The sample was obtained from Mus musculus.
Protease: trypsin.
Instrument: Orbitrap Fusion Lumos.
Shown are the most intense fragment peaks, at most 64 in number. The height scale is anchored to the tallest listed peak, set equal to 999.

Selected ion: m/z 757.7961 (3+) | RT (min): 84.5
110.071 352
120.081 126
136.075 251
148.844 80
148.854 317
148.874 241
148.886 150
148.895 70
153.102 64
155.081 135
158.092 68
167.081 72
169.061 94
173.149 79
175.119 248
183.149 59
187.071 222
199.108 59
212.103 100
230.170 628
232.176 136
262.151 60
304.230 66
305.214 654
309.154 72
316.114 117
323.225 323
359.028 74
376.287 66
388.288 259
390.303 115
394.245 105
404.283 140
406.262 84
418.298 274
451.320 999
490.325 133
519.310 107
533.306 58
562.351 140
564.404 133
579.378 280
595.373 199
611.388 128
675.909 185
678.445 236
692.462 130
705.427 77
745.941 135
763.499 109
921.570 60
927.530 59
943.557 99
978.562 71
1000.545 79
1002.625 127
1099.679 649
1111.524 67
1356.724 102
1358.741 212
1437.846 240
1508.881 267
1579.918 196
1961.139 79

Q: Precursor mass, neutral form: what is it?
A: Mass (neutral) 2270.366 Da, computed as (m/z − 1.00728) × 3.

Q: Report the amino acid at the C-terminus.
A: K, that is, lysine.

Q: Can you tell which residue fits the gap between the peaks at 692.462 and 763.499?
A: Peak-to-peak difference 71.037; matches alanine (A), residue mass 71.037.

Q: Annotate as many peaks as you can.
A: intact tag 305.214, a1 390.303, b1 418.298, y1 451.320, b3²⁺ 490.325, y2-NH3 562.351, y2 579.378, b5²⁺ 611.388, b6²⁺ 675.909, y3 692.462, b8-H2O²⁺ 745.941, y4 763.499, y6 921.570, b7 1437.846, b8 1508.881, b9 1579.918

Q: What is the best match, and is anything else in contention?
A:
  [TMTpro]-LK[TMTpro]ELEESAAIQK[TMTpro] 0.99

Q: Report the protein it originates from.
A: Monoacylglycerol lipase ABHD6 (Abhd6, Q8R2Y0), residues 188 to 199.